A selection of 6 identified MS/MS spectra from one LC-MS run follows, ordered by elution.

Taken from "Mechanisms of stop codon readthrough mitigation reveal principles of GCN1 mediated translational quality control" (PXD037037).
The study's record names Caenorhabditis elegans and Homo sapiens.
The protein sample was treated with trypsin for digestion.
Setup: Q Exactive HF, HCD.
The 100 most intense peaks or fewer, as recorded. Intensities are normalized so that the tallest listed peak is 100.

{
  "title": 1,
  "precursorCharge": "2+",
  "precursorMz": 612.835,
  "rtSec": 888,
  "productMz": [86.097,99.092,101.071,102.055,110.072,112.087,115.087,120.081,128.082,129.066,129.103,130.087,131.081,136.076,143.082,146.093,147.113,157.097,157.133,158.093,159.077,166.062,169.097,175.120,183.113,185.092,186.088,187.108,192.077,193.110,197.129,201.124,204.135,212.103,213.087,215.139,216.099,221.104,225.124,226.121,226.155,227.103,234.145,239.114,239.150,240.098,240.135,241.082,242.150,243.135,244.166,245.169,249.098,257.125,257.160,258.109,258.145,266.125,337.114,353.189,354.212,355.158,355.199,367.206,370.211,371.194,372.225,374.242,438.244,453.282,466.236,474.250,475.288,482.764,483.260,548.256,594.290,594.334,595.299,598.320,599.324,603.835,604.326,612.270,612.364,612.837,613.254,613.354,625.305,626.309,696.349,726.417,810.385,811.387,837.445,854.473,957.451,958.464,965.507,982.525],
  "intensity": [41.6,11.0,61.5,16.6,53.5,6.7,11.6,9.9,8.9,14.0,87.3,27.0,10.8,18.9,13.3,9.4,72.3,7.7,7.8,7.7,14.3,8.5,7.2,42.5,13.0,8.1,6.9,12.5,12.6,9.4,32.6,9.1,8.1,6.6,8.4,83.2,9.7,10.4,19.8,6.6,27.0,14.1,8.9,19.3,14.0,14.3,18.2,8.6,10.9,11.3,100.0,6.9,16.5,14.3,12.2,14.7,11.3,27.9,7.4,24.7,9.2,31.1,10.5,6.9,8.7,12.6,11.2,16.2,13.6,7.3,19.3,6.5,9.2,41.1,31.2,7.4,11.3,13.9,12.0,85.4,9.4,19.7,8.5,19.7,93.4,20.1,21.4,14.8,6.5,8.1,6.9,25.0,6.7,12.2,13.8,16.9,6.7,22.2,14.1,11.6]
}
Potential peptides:
- EIQQKPEQPK (confident)
Mods: none; Matched intensity: 47%; Bond coverage: 7 of 9; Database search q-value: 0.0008
Matched peaks: [(86.097, "L/I immonium"), (101.071, "Q immonium"), (102.055, "a1"), (129.103, "y1-H2O"), (130.087, "y1-NH3"), (147.113, "y1"), (215.139, "a2"), (225.124, "b2-H2O"), (226.155, "y2-H2O"), (243.135, "b2"), (244.166, "y2"), (245.169, "y2 isotope"), (354.212, "y3-H2O"), (355.199, "y3-NH3"), (370.211, "internal IQQ"), (371.194, "b3"), (372.225, "y3"), (482.764, "y8-H2O++"), (483.260, "y4-H2O"), (598.320, "y5"), (599.324, "y5 isotope"), (603.835, "prec-H2O++"), (604.326, "prec-NH3++"), (612.837, "prec++"), (726.417, "y6"), (837.445, "y7-NH3"), (854.473, "y7"), (965.507, "y8-NH3"), (982.525, "y8")]

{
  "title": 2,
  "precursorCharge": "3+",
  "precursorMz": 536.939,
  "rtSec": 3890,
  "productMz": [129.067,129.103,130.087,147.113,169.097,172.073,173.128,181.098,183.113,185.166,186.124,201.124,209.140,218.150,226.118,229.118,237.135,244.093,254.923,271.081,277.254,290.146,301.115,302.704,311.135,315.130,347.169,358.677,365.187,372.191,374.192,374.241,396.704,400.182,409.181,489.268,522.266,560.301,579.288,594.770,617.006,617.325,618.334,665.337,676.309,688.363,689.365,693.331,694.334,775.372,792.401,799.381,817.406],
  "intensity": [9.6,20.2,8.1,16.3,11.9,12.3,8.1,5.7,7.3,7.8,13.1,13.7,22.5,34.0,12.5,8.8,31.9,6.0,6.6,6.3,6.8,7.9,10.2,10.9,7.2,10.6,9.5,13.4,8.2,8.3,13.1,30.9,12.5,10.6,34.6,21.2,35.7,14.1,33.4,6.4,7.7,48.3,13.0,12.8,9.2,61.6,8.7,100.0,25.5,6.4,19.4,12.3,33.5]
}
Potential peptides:
- HVGDLGNVEAGADGVAK (confident)
Mods: none; Matched intensity: 81%; Bond coverage: 13 of 16; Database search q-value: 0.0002
Matched peaks: [(129.067, "internal AG"), (129.103, "y1-H2O"), (130.087, "y1-NH3"), (147.113, "y1"), (172.073, "internal GN"), (201.124, "y2-NH3"), (209.140, "a2"), (218.150, "y2"), (229.118, "internal DL"), (237.135, "b2"), (244.093, "internal GAD"), (290.146, "b6++"), (301.115, "internal GADG"), (315.130, "internal AGAD"), (347.169, "b7++"), (374.241, "y4"), (396.704, "b8++"), (400.182, "internal DLGN"), (409.181, "b4"), (489.268, "y5"), (522.266, "b5"), (560.301, "y6"), (579.288, "b6"), (617.325, "y7"), (618.334, "y7 isotope"), (665.337, "a7"), (676.309, "b7-NH3"), (688.363, "y8"), (689.365, "y8 isotope"), (693.331, "b7"), (694.334, "b7 isotope"), (775.372, "b8-NH3"), (792.401, "b8"), (817.406, "y9")]

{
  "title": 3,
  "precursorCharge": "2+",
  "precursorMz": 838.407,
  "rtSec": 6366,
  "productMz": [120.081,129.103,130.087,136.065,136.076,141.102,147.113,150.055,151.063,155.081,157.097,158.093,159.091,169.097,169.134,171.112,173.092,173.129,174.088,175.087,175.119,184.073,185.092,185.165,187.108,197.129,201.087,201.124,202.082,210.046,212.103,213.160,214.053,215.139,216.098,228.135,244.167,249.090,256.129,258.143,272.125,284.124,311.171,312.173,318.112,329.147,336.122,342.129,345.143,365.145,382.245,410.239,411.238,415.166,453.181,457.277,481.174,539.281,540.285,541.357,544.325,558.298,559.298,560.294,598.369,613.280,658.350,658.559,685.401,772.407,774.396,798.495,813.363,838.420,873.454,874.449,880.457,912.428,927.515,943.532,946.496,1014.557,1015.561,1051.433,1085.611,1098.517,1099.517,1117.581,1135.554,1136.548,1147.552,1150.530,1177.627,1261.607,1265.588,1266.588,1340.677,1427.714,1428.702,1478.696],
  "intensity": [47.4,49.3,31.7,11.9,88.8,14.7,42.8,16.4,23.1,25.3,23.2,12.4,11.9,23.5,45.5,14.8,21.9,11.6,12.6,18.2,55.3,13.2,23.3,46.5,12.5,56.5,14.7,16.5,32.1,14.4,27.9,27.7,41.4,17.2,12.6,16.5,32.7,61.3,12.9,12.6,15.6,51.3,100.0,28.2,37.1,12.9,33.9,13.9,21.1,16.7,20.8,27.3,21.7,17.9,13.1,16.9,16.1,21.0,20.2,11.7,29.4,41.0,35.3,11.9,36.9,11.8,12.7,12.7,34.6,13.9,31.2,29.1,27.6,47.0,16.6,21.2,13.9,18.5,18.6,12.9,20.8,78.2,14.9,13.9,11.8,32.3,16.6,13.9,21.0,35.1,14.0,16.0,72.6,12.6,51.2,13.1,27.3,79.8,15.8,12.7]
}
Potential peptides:
- TM[Oxidation]SYYSELSGPGLVR (confident)
Mods: oxidation on M2; Matched intensity: 29%; Bond coverage: 9 of 14; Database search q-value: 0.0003
Matched peaks: [(136.076, "Y immonium"), (158.093, "y1-NH3"), (175.119, "y1"), (185.092, "b2-CH4SO"), (212.103, "internal GPG"), (249.090, "b2"), (258.143, "internal LSG"), (272.125, "b3-CH4SO"), (318.112, "b3-H2O"), (336.122, "b3"), (481.174, "b4-H2O"), (598.369, "y6"), (685.401, "y7"), (798.495, "y8"), (927.515, "y9"), (1014.557, "y10"), (1015.561, "y10 isotope"), (1177.627, "y11"), (1340.677, "y12"), (1427.714, "y13")]

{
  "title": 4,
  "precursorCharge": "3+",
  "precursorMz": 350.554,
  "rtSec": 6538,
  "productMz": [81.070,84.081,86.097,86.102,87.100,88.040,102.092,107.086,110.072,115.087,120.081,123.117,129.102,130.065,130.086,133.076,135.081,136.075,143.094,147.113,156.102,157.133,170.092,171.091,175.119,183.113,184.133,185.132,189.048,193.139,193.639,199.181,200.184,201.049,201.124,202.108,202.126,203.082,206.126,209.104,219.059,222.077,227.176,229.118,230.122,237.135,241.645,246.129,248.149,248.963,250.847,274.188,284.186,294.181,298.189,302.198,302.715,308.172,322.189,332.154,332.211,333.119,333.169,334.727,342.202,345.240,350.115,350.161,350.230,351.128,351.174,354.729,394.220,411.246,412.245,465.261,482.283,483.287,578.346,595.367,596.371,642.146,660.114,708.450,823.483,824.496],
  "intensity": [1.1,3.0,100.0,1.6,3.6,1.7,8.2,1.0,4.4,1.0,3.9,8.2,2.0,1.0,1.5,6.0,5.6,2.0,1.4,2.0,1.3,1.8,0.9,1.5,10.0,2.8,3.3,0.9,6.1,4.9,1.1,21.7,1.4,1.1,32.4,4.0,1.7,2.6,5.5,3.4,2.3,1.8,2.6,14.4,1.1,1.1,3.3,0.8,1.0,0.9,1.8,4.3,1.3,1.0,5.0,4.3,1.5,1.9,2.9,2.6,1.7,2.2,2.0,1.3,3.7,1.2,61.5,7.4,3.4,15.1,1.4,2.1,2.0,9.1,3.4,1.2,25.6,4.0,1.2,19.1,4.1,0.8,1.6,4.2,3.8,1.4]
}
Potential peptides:
- LIDLLAHVR (confident)
Mods: none; Matched intensity: 60%; Bond coverage: 7 of 8; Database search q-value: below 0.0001
Matched peaks: [(86.097, "L/I immonium"), (87.100, "L/I immonium isotope"), (88.040, "D immonium"), (110.072, "H immonium"), (175.119, "y1"), (199.181, "a2"), (200.184, "a2 isotope"), (201.124, "internal ID-CO"), (202.126, "internal ID-CO isotope"), (206.126, "y3++"), (209.104, "internal AH"), (227.176, "b2"), (229.118, "internal ID"), (230.122, "internal ID isotope"), (237.135, "internal HV"), (241.645, "y4++"), (274.188, "y2"), (298.189, "y5++"), (308.172, "internal AHV"), (322.189, "internal LAH"), (342.202, "b3"), (354.729, "y6++"), (394.220, "y3-NH3"), (411.246, "y3"), (412.245, "y3 isotope"), (465.261, "y4-NH3"), (482.283, "y4"), (483.287, "y4 isotope"), (578.346, "y5-NH3"), (595.367, "y5"), (596.371, "y5 isotope"), (708.450, "y6"), (823.483, "y7")]

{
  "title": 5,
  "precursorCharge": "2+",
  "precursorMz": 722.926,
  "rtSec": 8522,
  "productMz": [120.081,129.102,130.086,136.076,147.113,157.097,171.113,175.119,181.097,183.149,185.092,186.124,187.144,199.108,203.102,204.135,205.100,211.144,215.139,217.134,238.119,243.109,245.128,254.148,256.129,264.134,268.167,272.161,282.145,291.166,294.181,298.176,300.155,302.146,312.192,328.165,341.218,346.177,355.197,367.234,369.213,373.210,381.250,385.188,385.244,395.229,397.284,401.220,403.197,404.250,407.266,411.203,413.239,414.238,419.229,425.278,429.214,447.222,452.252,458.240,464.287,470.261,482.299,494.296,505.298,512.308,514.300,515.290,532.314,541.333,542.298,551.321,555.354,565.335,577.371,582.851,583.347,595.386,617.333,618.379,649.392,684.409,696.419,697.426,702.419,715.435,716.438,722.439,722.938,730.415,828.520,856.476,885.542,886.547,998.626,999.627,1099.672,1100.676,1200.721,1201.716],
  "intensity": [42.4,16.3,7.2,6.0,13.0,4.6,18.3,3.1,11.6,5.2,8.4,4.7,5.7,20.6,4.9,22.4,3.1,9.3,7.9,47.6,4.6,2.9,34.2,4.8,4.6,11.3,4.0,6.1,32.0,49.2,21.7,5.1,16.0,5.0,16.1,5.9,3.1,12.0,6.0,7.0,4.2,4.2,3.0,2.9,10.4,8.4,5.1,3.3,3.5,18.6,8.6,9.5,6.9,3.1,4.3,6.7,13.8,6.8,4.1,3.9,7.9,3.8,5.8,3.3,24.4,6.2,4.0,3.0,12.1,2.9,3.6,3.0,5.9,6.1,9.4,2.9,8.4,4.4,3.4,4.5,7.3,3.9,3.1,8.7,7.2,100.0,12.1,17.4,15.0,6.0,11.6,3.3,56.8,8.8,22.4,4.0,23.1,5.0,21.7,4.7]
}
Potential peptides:
- FPTTLGLPLTISGK (confident)
Mods: none; Matched intensity: 79%; Bond coverage: 13 of 13; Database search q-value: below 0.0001
Matched peaks: [(120.081, "F immonium"), (129.102, "y1-H2O"), (130.086, "y1-NH3"), (147.113, "y1"), (171.113, "internal LG"), (181.097, "internal PT-H2O"), (183.149, "internal LP-CO"), (185.092, "internal TT-H2O"), (186.124, "y2-H2O"), (187.144, "internal TL-CO"), (199.108, "internal PT"), (203.102, "internal TT"), (204.135, "y2"), (211.144, "internal LP"), (215.139, "internal TL"), (217.134, "a2"), (245.128, "b2"), (254.148, "internal TLG-H2O"), (268.167, "internal GLP"), (272.161, "internal TLG"), (282.145, "internal PTT-H2O"), (291.166, "y3"), (294.181, "internal PLT-H2O"), (300.155, "internal PTT"), (312.192, "internal PLT"), (328.165, "b3-H2O"), (346.177, "b3"), (373.210, "internal TTLG"), (381.250, "internal LGLP"), (385.244, "internal TLGL"), (404.250, "y4"), (413.239, "internal PTTL"), (419.229, "a4"), (425.278, "internal LPLT"), (429.214, "b4-H2O"), (447.222, "b4"), (470.261, "internal PTTLG"), (505.298, "y5"), (512.308, "internal PLTIS"), (541.333, "y11-H2O++"), (542.298, "b5-H2O"), (583.347, "internal PTTLGL"), (617.333, "b6"), (618.379, "y6"), (649.392, "y13++"), (697.426, "y7-H2O"), (702.419, "a7"), (715.435, "y7"), (716.438, "y7 isotope"), (730.415, "b7"), (828.520, "y8"), (885.542, "y9"), (886.547, "y9 isotope"), (998.626, "y10"), (999.627, "y10 isotope"), (1099.672, "y11"), (1100.676, "y11 isotope"), (1200.721, "y12"), (1201.716, "y12 isotope")]

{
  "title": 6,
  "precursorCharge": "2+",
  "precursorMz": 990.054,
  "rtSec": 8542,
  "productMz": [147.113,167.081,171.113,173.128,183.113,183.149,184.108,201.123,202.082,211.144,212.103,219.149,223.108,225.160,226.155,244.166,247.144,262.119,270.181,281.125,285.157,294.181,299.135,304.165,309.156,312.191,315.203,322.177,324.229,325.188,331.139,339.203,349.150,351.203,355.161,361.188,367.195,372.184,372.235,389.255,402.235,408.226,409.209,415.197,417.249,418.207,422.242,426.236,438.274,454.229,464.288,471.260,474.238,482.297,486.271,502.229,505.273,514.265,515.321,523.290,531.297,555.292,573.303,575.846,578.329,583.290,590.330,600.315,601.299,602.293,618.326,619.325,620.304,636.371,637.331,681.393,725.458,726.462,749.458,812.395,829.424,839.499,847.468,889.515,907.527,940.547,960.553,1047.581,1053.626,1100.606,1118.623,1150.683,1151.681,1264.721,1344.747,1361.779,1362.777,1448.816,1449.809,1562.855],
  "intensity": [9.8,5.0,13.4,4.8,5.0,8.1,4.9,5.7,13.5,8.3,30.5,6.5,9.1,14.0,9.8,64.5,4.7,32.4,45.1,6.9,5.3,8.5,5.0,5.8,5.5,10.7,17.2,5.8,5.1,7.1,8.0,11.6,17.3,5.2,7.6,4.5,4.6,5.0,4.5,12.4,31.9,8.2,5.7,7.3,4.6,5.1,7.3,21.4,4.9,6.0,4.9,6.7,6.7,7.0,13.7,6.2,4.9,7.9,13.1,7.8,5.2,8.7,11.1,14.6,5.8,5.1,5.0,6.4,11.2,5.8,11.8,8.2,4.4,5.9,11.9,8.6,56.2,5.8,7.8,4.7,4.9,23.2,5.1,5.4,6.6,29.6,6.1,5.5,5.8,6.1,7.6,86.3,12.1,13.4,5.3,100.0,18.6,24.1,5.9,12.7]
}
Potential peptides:
- LGVFNSPNPLTNPLLSAPK (confident)
Mods: none; Matched intensity: 81%; Bond coverage: 16 of 18; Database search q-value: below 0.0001
Matched peaks: [(147.113, "y1"), (171.113, "b2"), (173.128, "internal LS-CO"), (183.113, "internal LS-H2O"), (183.149, "internal PL-CO"), (184.108, "internal PN-CO"), (201.123, "internal LS"), (202.082, "internal NS"), (211.144, "internal PL"), (212.103, "internal PN"), (219.149, "internal VF-CO"), (226.155, "y2-H2O"), (244.166, "y2"), (247.144, "internal VF"), (262.119, "internal FN"), (270.181, "b3"), (281.125, "internal NSP-H2O"), (294.181, "internal PLT-H2O"), (299.135, "internal NSP"), (304.165, "internal GVF"), (309.156, "internal PNP"), (312.191, "internal PLT"), (315.203, "y3"), (324.229, "internal PLL"), (325.188, "internal NPL"), (331.139, "internal FNS-H2O"), (349.150, "internal FNS"), (361.188, "internal VFN"), (389.255, "a4"), (402.235, "y4"), (417.249, "b4"), (418.207, "internal GVFN"), (422.242, "internal PNPL"), (426.236, "internal NPLT"), (438.274, "internal NPLL"), (482.297, "internal PLLSA"), (514.265, "b5-NH3"), (515.321, "y5"), (523.290, "internal PNPLT"), (531.297, "b5"), (575.846, "y11++"), (590.330, "a6"), (600.315, "b6-H2O"), (601.299, "b6-NH3"), (618.326, "b6"), (619.325, "b6 isotope"), (636.371, "internal PLTNPL"), (637.331, "internal PNPLTN"), (681.393, "y13++"), (725.458, "y7"), (726.462, "y7 isotope"), (812.395, "b8-NH3"), (829.424, "b8"), (839.499, "y8"), (940.547, "y9"), (1053.626, "y10"), (1150.683, "y11"), (1151.681, "y11 isotope"), (1264.721, "y12"), (1344.747, "y13-NH3"), (1361.779, "y13"), (1362.777, "y13 isotope"), (1448.816, "y14"), (1449.809, "y14 isotope"), (1562.855, "y15")]